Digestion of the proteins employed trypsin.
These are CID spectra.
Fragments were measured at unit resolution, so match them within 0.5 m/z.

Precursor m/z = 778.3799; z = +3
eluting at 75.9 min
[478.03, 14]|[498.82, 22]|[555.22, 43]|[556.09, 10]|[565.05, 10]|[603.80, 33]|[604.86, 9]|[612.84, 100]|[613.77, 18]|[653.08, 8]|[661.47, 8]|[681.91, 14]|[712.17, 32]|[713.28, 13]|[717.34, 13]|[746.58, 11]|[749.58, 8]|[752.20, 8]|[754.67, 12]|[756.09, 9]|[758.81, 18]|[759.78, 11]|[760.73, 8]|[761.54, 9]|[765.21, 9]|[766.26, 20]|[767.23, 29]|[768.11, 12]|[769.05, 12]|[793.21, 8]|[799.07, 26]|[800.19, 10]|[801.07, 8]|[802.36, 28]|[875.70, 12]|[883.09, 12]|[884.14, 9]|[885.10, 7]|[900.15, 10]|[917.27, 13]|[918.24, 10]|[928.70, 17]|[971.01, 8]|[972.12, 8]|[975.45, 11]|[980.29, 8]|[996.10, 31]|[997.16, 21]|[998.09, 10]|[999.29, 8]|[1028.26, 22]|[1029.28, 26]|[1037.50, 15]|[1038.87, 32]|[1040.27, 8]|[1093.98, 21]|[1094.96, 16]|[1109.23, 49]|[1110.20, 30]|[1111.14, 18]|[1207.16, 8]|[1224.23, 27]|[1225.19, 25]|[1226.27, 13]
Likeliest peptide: LAM[Oxidation]QEFM[Oxidation]ILPVGATSFSEAMK [0.99]
Precursor error: +1.1 ppm; Matched intensity: 54%; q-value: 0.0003; Measured neutral mass: 2332.118 Da; Residues whose order the peaks leave open: L1-M7, E18-M20
Peak identities: 478.03 [y4], 555.22 [b9(2+) or y11-H2O(2+)], 565.05 [y5], 603.80 [b10(2+)], 612.84 [y12(2+)], 653.08 [b11(2+)], 681.91 [b12(2+)], 712.17 [y6], 713.28 [y6 isotope], 758.81 [b14-H2O(2+)], 799.07 [y7], 800.19 [y7 isotope], 883.09 [b7], 884.14 [b7 isotope], 900.15 [y8], 971.01 [y9], 996.10 [b8], 997.16 [b8 isotope], 1028.26 [y10 or b19(2+)], 1093.98 [b20(2+)], 1109.23 [b9], 1110.20 [b9 isotope], 1207.16 [y12-NH3], 1224.23 [y12], 1225.19 [y12 isotope]